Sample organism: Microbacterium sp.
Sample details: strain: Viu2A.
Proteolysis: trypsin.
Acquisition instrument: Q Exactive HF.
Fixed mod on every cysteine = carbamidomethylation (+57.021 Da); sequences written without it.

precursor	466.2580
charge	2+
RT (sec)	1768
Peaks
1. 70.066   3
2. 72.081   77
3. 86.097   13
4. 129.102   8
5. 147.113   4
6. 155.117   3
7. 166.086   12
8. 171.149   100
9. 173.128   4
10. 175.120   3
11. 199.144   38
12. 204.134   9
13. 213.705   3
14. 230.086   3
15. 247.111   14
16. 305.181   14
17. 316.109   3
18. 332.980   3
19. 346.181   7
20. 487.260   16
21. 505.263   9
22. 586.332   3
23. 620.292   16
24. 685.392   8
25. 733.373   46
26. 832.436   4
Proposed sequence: VVLDEATGK
Probability: 99%
Mods: none; Monoisotopic mass: 930.5022 Da; Intensity explained: 80%; Backbone bonds with an ion: 7 of 8; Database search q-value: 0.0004
What each peak is: 147.113 is y1+, 204.134 is y2+, 305.181 is y3+, 505.263 is y5+, 620.292 is y6+, 733.373 is y7+, 832.436 is y8+, 199.144 is b2+, 129.102 is y1-H2O+, 171.149 is a2+, 72.081 is imm. V, 86.097 is imm. L/I